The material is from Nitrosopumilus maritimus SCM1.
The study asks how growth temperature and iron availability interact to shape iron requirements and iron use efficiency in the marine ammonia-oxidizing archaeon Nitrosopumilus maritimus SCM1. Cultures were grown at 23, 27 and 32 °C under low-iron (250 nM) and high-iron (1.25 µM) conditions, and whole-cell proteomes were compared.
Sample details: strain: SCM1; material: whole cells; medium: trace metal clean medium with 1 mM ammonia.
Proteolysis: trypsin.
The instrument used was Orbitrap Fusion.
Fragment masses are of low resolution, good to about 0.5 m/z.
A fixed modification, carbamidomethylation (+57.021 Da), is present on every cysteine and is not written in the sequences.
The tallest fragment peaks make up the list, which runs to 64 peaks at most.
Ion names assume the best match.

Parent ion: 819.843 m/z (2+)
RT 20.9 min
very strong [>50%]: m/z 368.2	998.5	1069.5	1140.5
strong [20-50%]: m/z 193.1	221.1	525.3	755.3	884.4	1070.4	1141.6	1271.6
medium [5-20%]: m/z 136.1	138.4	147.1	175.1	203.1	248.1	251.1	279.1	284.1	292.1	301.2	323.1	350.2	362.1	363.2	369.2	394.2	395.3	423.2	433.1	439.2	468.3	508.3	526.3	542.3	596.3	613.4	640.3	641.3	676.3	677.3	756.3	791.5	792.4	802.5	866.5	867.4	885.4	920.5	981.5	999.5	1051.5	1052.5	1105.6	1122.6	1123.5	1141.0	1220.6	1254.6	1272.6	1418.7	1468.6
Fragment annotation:
147.1 y1
248.1 y2
362.1 y3
525.3 y4
640.3 y5
998.5 y8
1069.5 y9
1140.5 y10
1271.6 y11
1418.7 y12
791.5 y13 2+
221.1 b2
368.2 b3
641.3 b6
999.5 b9
508.3 y4-NH3
1051.5 y9-H2O
1052.5 y9-NH3
1122.6 y10-H2O
1123.5 y10-NH3
1254.6 y11-NH3
203.1 b2-H2O
350.2 b3-H2O
193.1 a2
542.3 a5
613.4 a6
755.3 y6 or b7
866.5 b8-H2O or y7-H2O
884.4 y7 or b8
136.1 immonium Y
369.2 b3 iso1
526.3 y4 iso1
1070.4 y9 iso1
1272.6 y11 iso1
Ranking:
  GYFMAANEDDYNTK (secure)
Intensity explained: 72%; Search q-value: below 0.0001; Taxon: Nitrosopumilus maritimus; Precursor neutral mass: 1637.671 Da; Order not shown by the fragments: N7-D9